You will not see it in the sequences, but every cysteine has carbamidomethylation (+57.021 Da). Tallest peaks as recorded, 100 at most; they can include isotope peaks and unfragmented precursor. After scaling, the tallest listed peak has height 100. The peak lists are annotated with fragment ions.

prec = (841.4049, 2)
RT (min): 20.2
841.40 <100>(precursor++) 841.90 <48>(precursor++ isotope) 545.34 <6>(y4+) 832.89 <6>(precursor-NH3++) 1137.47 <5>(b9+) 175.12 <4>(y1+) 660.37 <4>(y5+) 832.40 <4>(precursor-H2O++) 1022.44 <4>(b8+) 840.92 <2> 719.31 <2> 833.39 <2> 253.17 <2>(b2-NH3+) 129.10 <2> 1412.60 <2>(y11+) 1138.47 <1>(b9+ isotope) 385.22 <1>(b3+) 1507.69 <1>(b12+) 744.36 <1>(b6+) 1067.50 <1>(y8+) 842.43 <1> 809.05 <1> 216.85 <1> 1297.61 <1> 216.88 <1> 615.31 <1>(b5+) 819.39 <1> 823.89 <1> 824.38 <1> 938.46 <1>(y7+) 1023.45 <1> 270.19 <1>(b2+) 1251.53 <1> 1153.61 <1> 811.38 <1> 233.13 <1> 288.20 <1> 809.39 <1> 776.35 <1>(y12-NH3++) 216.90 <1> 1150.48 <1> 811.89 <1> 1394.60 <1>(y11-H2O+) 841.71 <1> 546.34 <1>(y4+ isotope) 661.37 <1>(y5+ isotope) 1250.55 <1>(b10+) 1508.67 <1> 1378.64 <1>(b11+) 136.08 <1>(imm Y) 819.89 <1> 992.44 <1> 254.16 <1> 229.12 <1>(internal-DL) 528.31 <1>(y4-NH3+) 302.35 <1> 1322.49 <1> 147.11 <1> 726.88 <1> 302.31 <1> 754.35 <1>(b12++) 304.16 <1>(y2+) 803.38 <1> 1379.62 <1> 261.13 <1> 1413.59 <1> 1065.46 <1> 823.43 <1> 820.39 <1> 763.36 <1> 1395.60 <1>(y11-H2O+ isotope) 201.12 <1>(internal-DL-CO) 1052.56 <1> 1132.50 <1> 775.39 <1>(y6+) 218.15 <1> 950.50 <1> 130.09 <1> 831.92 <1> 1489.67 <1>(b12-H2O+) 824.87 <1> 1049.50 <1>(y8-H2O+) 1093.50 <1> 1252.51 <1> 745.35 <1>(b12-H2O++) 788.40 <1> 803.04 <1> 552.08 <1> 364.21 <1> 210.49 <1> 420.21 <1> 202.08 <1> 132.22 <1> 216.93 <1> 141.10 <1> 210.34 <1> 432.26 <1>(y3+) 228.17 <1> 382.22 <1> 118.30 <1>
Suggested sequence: LRDTEEYDDLKER
Chance of being right: 99%
Calculated monoisotopic mass: 1680.7955 Da
Precursor error: -0.1 ppm
Observed mass: 1680.795 Da

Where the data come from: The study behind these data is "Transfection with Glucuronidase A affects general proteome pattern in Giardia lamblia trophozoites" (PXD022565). Sample organism: Giardia duodenalis assemblage B. Experimental condition: strain: WBC6; material: trophozoites; genotype: wild type (untransfected); medium: modified TYI-S-33. enzyme=trypsin. Precursors were fragmented using HCD; instrument: Q Exactive HF.